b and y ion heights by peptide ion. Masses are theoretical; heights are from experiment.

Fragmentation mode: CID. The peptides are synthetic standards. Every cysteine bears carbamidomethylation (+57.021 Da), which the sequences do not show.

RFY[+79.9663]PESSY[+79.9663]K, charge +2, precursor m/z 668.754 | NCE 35
1190.3955:18 b8
1180.3999:7 y8
1033.3315:18 y7
947.3658:6 b7
860.3339:12 b6
790.3019:74 y6
773.3018:87 b5
693.2491:13 y5
644.2592:35 b4
595.7014:17 b8^2
590.7036:7 y8^2
564.2065:75 y4
547.2065:100 b3
517.1694:2 y7^2
477.1745:33 y3
474.1866:2 b7^2
430.6706:5 b6^2
395.6546:2 y6^2
390.1425:38 y2
347.1282:1 y5^2
322.6332:1 b4^2
304.1768:16 b2

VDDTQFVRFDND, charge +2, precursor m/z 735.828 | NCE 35
1371.5812:1 y11
1256.5542:4 y10
1223.5691:22 b10
1141.5272:6 y9
1108.5422:20 b9
1040.4796:10 y8
961.4738:58 b8
912.4210:37 y7
805.3727:40 b7
765.3526:30 y6
706.3043:27 b6
686.2942:12 y11^2
669.3097:62 b11^2
666.2842:100 y5
628.7808:4 y10^2
612.2882:15 b10^2
571.2673:2 y9^2
559.2358:11 b5
554.7747:3 b9^2
520.7434:2 y8^2
510.1831:23 y4
481.2405:2 b8^2
456.7141:2 y7^2
431.1772:6 b4
363.1147:5 y3
330.1296:3 b3
248.0877:5 y2

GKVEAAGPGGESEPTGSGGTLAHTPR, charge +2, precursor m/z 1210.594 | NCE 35
1935.9155:15 y21
1910.9091:7 b22
1864.8784:30 y20
1839.8719:6 b21
1807.8569:27 y19
1726.7878:4 b20
1710.8042:4 y18
1653.7827:12 y17
1625.7401:2 b19
1596.7612:7 y16
1568.7188:2 b18
1511.6973:5 b17
1467.7186:34 y15
1424.6652:4 b16
1380.6866:11 y14
1367.6438:7 b15
1266.5961:2 b14
1251.6440:100 y13
1169.5433:46 b13
1154.5913:3 y12
1123.5378:2 b25^2
1118.0354:13 y24^2
1075.0115:3 b24^2
1068.5012:10 y23^2
1053.5436:17 y11
1040.5007:7 b12
1024.4875:2 b23^2
1003.9799:20 y22^2
996.5221:9 y10
968.4614:8 y21^2
955.9581:2 b22^2
953.4687:25 b11
932.9428:14 y20^2
909.4901:21 y9
904.4321:7 y19^2
863.8976:4 b20^2
852.4686:5 y8
827.3950:2 y17^2
824.4261:4 b10
813.3737:2 b19^2
795.4471:4 y7
767.4046:4 b9
756.3522:2 b17^2
734.3630:2 y15^2
710.3832:1 b8
694.3995:6 y6
626.3256:2 y13^2
613.3304:8 b7
581.3154:12 y5
556.3090:10 b6
510.2783:11 y4
485.2718:5 b5
373.2194:5 y3

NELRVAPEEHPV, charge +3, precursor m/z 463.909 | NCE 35
707.3359:63 y6
683.3835:18 b6
638.3383:8 y11^2
636.8202:100 b11^2
612.3464:8 b5
610.2831:3 y5
588.2938:5 b10^2
573.8170:53 y10^2
517.2749:8 y9^2
481.2405:3 y4
455.2431:26 b8^2
389.6901:5 y7^2
357.1768:3 b3
354.1716:68 y6^2
342.1954:37 b6^2
306.6768:5 b5^2
244.0928:16 b2
215.1390:3 y2

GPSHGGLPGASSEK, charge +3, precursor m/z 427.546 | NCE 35
675.3308:6 y7
612.3044:1 y13^2
606.2994:33 b7
578.2780:9 y6
567.7623:2 b13^2
521.2566:3 y5
459.7250:2 b11^2
451.7325:2 y10^2
450.2195:4 y4
416.2090:7 b10^2
394.7111:2 y8^2
380.6905:4 b9^2
363.1874:1 y3
352.1797:10 b8^2
338.1690:100 y7^2
303.6534:7 b7^2
289.6426:7 y6^2